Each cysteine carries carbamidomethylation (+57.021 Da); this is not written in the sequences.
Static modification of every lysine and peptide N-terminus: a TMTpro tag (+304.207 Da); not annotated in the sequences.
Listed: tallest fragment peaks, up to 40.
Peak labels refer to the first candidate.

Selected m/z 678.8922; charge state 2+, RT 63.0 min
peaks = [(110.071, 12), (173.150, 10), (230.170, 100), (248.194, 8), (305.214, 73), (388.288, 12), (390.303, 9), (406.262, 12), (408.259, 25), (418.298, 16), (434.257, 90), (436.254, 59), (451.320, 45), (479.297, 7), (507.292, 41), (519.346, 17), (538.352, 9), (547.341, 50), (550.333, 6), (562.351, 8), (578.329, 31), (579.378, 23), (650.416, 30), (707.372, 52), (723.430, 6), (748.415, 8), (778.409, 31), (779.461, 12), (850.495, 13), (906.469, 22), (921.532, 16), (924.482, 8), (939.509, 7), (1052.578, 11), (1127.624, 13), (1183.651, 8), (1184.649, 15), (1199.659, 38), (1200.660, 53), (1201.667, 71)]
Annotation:
mz,ion
451.32,y1
579.38,y2
650.42,y3
779.46,y4
850.50,y5
921.53,y6
436.25,b1
507.29,b2
578.33,b3
707.37,b4
778.41,b5
906.47,b6
562.35,y2-NH3
408.26,a1
479.30,a2
550.33,a3
305.21,cleaved tag
Peptide call: MAAEAQK (confidence 99%)
Precursor error: -2.2 ppm
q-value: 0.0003

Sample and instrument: Derived from Homo sapiens. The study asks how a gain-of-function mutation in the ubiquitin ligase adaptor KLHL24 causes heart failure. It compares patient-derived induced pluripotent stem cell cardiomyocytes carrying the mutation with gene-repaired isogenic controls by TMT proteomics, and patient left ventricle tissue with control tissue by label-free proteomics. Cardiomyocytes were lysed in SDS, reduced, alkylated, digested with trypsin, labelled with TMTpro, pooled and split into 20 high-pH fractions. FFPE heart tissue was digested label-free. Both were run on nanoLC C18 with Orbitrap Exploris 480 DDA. The protease here was trypsin. Fragmentation was carried out by HCD, with Orbitrap Exploris 480 as the instrument.